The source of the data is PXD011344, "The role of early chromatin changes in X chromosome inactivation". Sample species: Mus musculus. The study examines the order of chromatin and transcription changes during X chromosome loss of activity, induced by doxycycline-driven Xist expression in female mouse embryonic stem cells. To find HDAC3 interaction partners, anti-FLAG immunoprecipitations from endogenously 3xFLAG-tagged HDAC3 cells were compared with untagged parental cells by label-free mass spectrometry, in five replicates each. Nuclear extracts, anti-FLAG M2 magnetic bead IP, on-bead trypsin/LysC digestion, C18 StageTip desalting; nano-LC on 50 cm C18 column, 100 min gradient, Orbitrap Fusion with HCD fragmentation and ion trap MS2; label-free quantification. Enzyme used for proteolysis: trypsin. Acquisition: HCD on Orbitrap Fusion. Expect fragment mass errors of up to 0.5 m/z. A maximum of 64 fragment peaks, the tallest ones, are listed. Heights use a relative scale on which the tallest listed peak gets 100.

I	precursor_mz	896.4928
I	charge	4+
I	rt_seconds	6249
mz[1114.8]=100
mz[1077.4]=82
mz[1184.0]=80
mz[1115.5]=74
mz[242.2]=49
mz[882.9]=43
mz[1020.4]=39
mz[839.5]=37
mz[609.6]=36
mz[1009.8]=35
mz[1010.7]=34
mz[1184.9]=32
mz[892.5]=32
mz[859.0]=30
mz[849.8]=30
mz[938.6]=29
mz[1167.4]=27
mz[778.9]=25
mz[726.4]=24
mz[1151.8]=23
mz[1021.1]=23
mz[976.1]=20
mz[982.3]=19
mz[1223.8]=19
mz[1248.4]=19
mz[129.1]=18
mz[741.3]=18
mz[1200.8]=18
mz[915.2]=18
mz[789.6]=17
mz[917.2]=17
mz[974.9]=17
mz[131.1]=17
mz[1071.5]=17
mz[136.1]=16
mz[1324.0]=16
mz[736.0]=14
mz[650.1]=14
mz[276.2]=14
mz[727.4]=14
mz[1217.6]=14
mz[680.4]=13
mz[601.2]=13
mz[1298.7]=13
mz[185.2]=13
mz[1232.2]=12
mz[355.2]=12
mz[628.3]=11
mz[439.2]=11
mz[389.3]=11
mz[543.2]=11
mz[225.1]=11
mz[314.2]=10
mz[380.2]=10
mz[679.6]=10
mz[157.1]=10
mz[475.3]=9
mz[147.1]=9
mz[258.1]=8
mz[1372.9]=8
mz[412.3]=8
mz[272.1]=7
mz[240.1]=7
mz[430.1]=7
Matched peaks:
1114.8  y29+++
1077.4  y28+++
1184.0  y20++
242.2  b2
882.9  b23+++
1020.4  y26+++
839.5  y7
609.6  b11++
1009.8  y9 or y17++
859.0  b22+++
938.6  y8
1167.4  b20++
726.4  y6
982.3  b17++
1223.8  b21++
1248.4  y21++
129.1  y1-H2O
1200.8  b11-NH3
789.6  y20+++
974.9  y25+++
136.1  immonium Y
736.0  b19+++
276.2  y2
727.4  y6 isotope
355.2  b3
389.3  y3
225.1  b2-NH3
147.1  y1
258.1  y2-H2O
1372.9  b24++
412.3  b4
First choice: LQLGLHLQGKEPSYLERLEQLQAVLSSYLEK
Confidence in the match: 0.99
Next best: none in contention
Monoisotopic mass: 3581.9457 Da
Precursor error: -1.0 ppm
Protein match: WD repeat-containing protein 18 (Wdr18, Q4VBE8)
Organism: Mus musculus
Precursor neutral mass: 3581.942 Da